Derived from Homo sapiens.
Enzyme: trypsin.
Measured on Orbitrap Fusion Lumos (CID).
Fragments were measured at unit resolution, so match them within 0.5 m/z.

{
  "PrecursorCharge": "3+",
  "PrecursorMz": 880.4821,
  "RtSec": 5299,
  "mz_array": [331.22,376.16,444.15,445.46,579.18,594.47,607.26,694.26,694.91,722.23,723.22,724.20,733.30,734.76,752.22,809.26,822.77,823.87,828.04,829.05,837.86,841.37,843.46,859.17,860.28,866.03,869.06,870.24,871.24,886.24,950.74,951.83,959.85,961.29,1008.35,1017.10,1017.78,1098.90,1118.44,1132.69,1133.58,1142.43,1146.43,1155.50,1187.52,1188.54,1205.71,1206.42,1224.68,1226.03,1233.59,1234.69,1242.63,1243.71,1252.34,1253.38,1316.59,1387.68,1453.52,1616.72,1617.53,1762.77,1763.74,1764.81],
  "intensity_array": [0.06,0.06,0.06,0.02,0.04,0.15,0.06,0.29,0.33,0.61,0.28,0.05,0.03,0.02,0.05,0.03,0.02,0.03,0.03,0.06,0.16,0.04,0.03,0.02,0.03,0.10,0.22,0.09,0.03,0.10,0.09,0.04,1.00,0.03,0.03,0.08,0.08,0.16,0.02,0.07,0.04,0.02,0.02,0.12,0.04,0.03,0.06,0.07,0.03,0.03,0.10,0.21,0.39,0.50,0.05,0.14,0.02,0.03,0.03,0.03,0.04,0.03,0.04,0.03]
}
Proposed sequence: [TMT6plex]-TLYDFPGNDAE[Dehydrated]DLPFK[TMT6plex]K[TMT6plex]
Confidence in the match: 0.45
Also possible: [TMT6plex]-TLYDFPGNDAED[Dehydrated]LPFK[TMT6plex]K[TMT6plex] 0.35
Too few site-determining ions to place the modification firmly.
Measured neutral mass: 2638.424 Da
Peak annotations (first sequence): 376.16 = y1 +K[TMT6plex], 733.30 = y2 +K[TMT6plex], 1205.71 = y6, 1316.59 = y7 +E[Dehydrated], 1387.68 = y8 +A, 694.91 = y8++, 1616.72 = y10 +ND, 837.86 = y11++ +G, 886.24 = y12++ +P, 959.85 = y13++ +F, 1017.10 = y14++ +D, 1098.90 = y15++ +Y, 1155.50 = y16++ +L, 331.22 = b1 +[TMT6plex]-T, 444.15 = b2 +L, 607.26 = b3 +Y, 722.23 = b4 +D, 869.06 = b5 +F, 1252.34 = b9, 1132.69 = b16++, 594.47 = y6-H2O++, 822.77 = b13-H2O++, 579.18 = a3, 841.37 = a5, 950.74 = y13-H2O++ or y13-NH3++, 723.22 = b4 isotope, 870.24 = b5 isotope